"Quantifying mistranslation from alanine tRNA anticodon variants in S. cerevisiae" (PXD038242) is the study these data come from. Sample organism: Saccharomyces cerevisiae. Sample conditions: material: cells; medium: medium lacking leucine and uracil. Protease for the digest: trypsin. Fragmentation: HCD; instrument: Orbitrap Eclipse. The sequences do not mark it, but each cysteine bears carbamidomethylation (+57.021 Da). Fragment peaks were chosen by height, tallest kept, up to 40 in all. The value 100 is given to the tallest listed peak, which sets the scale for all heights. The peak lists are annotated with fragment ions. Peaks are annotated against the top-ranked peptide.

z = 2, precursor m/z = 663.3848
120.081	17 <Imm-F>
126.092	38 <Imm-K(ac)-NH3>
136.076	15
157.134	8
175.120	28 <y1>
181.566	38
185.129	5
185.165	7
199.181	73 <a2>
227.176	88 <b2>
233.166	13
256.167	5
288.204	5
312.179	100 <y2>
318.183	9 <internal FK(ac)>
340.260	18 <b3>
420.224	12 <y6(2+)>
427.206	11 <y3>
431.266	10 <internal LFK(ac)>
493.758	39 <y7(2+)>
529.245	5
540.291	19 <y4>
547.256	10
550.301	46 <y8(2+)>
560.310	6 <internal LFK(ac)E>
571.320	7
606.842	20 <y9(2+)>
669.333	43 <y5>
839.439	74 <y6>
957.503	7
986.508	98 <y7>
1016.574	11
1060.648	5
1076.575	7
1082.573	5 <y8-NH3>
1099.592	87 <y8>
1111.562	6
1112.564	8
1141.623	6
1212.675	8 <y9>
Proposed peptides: {"ILLFK(ac)ELDHR": "99%"}
PTMs: acetylation on K5
Intensity explained: 84%
Backbone bonds with an ion: 9 of 9
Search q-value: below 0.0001
Protein: Pyridoxamine 5'-phosphate oxidase (PDX3, P38075)
Species: Saccharomyces cerevisiae
Residues whose order the peaks leave open: none